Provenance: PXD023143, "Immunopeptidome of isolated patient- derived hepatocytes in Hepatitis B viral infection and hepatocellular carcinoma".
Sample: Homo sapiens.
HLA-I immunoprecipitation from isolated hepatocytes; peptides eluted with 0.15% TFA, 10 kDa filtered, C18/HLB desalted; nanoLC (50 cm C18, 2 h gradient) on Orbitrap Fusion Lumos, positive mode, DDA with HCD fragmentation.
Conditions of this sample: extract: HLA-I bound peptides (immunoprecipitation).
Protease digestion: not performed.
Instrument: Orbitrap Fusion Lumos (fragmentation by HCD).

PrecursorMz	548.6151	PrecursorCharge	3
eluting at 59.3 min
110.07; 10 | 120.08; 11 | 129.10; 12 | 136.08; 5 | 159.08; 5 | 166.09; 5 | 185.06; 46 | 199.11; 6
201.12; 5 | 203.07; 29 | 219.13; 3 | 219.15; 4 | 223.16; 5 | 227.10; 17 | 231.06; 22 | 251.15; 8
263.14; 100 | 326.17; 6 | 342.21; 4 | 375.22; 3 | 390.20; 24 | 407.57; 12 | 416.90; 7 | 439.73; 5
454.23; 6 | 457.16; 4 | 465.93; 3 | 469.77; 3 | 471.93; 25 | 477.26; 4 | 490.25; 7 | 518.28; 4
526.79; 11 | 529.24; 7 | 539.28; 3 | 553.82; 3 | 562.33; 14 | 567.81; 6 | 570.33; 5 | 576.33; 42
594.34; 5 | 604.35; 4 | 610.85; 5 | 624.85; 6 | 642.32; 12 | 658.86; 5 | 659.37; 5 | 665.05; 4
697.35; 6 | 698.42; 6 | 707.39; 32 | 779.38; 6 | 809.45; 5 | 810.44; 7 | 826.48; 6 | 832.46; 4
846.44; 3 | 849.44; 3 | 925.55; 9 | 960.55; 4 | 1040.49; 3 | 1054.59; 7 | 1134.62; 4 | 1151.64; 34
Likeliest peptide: DDPEVQKDIKNVPF (very strong)
Molecular formula: C73H114N18O25
Calculated monoisotopic mass: 1642.8203 Da
Precursor mass error: +2.0 ppm
Backbone bonds with an ion: 8 of 13
Protein: Stress-70 protein, mitochondrial (HSPA9, P38646)
Position in protein: 129-142
Protein's organism: Homo sapiens
Peak assignments:
ion	m/z
imm(F)	120.08
y_1	166.09
a_2	203.07
b_2	231.06
y_2	263.14
internal-PEV	326.17
internal-KNV	342.21
internal-PEVQ	454.23
b_4	457.16
y_12(3+)	471.93
y_10(2+)	594.34
y_5	604.35
y_11(2+)	658.86
y_11(2+)+i	659.37
internal-PEVQKD	697.35
y_12(2+)	707.39
y_7	832.46
y_8	960.55
b_9	1040.49
Probable second peptide in the scan: HLYDIHVTV, charge 2, m/z 548.79; its peaks: y_2 219.13, b_2 251.15, b_4 529.24, b_5 642.32, b_6 779.38, y_7 846.44